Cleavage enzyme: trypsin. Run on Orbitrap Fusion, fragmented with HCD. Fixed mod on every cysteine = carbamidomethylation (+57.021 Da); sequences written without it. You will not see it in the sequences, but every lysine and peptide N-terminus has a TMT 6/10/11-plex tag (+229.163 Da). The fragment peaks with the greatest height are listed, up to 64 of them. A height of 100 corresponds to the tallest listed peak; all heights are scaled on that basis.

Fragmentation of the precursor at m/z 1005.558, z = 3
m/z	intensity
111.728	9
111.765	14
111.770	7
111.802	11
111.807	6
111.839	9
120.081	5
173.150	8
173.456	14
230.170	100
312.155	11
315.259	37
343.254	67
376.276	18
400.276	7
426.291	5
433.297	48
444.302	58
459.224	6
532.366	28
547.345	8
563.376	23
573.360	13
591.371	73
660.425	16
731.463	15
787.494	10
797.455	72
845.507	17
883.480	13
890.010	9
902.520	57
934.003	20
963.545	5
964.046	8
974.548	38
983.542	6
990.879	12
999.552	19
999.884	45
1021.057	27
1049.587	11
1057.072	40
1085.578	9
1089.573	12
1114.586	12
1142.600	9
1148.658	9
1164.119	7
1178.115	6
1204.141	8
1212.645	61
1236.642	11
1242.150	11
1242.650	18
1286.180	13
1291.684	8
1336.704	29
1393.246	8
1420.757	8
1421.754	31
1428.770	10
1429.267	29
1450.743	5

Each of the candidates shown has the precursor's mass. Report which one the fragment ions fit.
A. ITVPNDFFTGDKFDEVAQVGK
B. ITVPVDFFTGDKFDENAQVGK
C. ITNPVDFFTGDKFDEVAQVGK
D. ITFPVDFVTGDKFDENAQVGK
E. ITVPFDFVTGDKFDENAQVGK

ITFPVDFVTGDKFDENAQVGK (D). How many b and y ions does each candidate match? 14 for A, 26 for B, 13 for C, 35 for D and 32 for E.

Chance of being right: 99%
Explained peaks: 376.28 y1, 433.30 y2, 532.37 y3, 660.43 y4, 731.46 y5, 845.51 y6, 974.55 y7, 1089.57 y8, 1236.64 y9, 797.46 y10^2+, 883.48 y12^2+, 934.00 y13^2+, 983.54 y14^2+, 1057.07 y15^2+, 1114.59 y16^2+, 1164.12 y17^2+, 1212.65 y18^2+, 1286.18 y19^2+, 1336.70 y20^2+, 343.25 b1, 444.30 b2, 591.37 b3, 787.49 b5, 902.52 b6, 1049.59 b7, 1148.66 b8, 1421.75 b11, 890.01 b12^2+, 963.55 b13^2+, 1021.06 b14^2+, 1085.58 b15^2+, 1142.60 b16^2+, 1178.12 b17^2+, 1242.15 b18^2+, 1291.68 b19^2+, 1204.14 y18-NH3^2+, 426.29 b2-H2O, 573.36 b3-H2O, 315.26 a1, 563.38 a3, 999.55 parent-H2O^3+, 999.88 parent-NH3^3+, 312.16 int PVD, 459.22 int FPVD, 120.08 imm(F), 230.17 tag ion, 964.05 b13^2+ isotope, 1242.65 b18^2+ isotope